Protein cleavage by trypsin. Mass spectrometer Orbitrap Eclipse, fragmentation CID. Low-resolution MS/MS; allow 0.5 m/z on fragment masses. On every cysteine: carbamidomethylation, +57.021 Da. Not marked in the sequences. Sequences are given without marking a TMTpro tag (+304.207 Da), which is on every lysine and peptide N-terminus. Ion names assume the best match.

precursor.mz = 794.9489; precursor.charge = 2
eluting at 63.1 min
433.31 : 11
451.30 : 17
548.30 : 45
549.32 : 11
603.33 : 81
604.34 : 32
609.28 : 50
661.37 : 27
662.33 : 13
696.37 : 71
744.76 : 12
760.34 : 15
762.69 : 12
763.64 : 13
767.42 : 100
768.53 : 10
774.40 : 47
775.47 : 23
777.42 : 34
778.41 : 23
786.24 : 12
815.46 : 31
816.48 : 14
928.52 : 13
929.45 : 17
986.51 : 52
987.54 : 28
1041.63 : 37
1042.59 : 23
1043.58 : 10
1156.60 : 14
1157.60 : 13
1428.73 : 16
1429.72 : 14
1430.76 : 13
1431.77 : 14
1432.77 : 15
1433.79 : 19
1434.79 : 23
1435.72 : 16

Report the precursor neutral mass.
By the relation M = (m/z − 1.00728) × 2, M is 1587.883 Da.

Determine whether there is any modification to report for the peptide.
No modification to report.

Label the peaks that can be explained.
{"y5": 603.33, "y7": 815.46, "y8": 928.52, "y9": 1041.63, "y10": 1156.60, "b1": 433.31, "b2": 548.30, "b3": 661.37, "b4": 774.40, "b6": 986.51, "parent-H2O^2": 786.24, "b2 isotope": 549.32, "y5 isotope": 604.34, "b3 isotope": 662.33, "b4 isotope": 775.47, "y7 isotope": 816.48, "b6 isotope": 987.54, "y9 isotope": 1042.59}

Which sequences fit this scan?
QDIIPDVEISR
Match confidence: confident

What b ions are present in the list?
b1, b2, b3, b4 and b6.

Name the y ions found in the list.
y5, y7, y8, y9 and y10.

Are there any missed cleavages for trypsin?
None were missed.